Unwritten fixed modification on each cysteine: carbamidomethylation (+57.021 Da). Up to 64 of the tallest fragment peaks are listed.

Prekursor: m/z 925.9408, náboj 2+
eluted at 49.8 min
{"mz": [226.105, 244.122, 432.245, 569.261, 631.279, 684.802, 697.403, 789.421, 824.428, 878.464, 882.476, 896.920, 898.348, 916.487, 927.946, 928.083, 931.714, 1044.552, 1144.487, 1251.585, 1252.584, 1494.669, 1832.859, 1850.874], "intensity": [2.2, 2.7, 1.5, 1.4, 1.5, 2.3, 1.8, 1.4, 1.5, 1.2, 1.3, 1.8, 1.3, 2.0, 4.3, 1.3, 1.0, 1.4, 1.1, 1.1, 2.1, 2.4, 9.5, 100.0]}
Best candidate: DKLNENNAEDIYDGLK (confidence 60%); else other (confidence 40%)
Matched peaks:
1850.87 prec
1494.67 y13
432.25 y4
1251.59 y11

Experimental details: Organism of origin: Flavobacterium johnsoniae. Proteins were cut into peptides with trypsin. Instrument | timsTOF Pro.